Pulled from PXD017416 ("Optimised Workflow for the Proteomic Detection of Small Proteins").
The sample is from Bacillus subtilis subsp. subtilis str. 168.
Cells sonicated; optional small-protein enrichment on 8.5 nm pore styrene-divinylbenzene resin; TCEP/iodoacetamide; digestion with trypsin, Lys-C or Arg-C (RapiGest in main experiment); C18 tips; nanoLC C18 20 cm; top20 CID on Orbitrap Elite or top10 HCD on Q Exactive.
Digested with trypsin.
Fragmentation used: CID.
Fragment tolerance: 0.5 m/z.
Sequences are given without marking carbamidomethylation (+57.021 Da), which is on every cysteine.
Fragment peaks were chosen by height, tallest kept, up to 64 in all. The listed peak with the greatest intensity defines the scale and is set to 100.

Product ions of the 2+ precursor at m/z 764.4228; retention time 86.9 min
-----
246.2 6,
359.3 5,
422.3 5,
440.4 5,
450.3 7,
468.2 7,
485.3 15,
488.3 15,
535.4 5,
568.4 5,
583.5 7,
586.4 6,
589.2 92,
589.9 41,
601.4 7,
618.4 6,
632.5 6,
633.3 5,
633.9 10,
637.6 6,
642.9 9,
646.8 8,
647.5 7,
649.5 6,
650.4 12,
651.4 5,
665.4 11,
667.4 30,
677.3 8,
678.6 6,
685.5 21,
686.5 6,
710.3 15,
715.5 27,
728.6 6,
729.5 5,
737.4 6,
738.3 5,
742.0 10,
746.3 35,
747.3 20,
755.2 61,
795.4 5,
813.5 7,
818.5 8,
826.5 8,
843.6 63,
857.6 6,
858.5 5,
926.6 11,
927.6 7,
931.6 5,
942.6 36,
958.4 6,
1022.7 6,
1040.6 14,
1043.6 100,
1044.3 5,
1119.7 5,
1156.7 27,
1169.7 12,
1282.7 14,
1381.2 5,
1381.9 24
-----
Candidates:
* GGEQITVQNLEIVK: 0.99
Modified residues: none
Calculated mass: 1526.8304 Da
Intensity explained: 58%
Bonds covered: 11 of 13
Protein match: Large ribosomal subunit protein uL3 (rplC, P42920)
Observed mass: 1526.831 Da
Specificity: one end was not made by the enzyme
Order not shown by the fragments: G1-E3
Interpreted peaks:
y2: 246.2
y3: 359.3
y7^2: 422.3
b5-17: 468.2
b5: 485.3
y4: 488.3
b6-18: 568.4
y5-18: 583.5
b6: 586.4
y5: 601.4
y11-18^2: 633.9
y11^2: 642.9
b7-18: 667.4
b7: 685.5
b7 isotope: 686.5
y6: 715.5
precursor-18^2: 755.2
b8-18: 795.4
b8: 813.5
y7-17: 826.5
y7: 843.6
y8: 942.6
b10-18: 1022.7
b10: 1040.6
y9: 1043.6
y10: 1156.7
b11: 1169.7
b12: 1282.7
b13: 1381.9